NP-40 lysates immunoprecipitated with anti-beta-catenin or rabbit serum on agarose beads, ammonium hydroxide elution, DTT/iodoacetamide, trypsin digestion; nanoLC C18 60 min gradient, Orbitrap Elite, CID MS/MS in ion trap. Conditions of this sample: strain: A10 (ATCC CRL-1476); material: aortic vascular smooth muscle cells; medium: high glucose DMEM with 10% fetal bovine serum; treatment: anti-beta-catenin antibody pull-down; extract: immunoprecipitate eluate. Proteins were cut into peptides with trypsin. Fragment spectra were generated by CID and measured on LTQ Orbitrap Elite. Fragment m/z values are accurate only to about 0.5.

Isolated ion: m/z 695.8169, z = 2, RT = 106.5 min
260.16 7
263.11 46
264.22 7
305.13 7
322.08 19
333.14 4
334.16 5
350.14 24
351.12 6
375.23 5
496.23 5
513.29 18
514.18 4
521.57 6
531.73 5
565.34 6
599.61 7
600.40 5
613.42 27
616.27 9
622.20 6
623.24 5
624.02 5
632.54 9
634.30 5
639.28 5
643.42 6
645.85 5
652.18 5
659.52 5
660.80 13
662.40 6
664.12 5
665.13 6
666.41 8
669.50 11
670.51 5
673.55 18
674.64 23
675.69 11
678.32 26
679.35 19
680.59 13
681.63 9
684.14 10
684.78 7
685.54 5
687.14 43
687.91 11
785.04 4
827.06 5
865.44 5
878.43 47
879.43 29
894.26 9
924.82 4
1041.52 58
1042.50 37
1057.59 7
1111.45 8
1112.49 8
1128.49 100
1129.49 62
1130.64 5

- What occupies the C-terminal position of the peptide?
  Phenylalanine, symbol F.

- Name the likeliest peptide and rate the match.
  WYYPFHYAPF
Assignment confidence: very strong, 99%

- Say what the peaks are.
  * 1128.49 = b8
* 1129.49 = b8 isotope
* 1041.52 = y8
* 878.43 = y7
* 263.11 = y2
* 687.14 = precursor-H2O²⁺
* 1042.50 = y8 isotope
* 879.43 = y7 isotope
* 613.42 = b9²⁺
* 350.14 = b2
* 322.08 = a2
* 513.29 = b3
* 616.27 = y5-H2O
* 894.26 = b6
* 1057.59 = b7
* 351.12 = b2 isotope
* 634.30 = y5
* 496.23 = b3-NH3
* 334.16 = y3
* 333.14 = b2-NH3
* 514.18 = b3 isotope